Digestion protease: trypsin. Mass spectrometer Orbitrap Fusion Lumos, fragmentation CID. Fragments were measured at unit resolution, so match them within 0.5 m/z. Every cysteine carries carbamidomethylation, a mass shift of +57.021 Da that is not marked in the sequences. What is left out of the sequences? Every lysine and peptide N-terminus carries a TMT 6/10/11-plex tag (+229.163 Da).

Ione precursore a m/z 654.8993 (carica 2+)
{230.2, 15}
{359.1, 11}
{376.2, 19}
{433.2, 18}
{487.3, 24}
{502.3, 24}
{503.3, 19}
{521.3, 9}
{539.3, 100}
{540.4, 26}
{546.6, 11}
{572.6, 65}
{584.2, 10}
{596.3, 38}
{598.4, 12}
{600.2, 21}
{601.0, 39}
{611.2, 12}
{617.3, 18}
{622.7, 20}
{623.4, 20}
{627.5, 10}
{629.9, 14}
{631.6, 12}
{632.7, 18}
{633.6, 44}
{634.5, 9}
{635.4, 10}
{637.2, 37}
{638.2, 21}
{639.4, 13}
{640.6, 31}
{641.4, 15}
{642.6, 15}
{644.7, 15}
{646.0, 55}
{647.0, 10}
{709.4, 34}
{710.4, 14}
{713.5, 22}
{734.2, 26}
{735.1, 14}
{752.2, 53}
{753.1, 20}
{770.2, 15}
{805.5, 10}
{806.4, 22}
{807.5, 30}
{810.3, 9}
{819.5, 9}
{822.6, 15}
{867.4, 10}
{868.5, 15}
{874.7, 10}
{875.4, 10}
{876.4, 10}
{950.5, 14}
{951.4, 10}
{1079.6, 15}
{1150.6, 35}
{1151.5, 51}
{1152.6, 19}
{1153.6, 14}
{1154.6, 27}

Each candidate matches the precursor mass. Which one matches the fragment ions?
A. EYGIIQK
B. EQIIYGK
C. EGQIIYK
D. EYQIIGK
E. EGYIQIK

B = EQIIYGK. For the b and y ions, the match counts are 5 for A, 11 for B, 5 for C, 6 for D and 4 for E.

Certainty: very strong
Annotated peaks: {"b1": 359.1, "y1": 376.2, "y2": 433.2, "b2": 487.3, "y3": 596.3, "b3": 600.2, "precursor-H2O²⁺": 646.0, "y4": 709.4, "y4 13C": 710.4, "b4": 713.5, "y5-NH3": 805.5, "b5": 876.4, "y6": 950.5, "y6 13C": 951.4}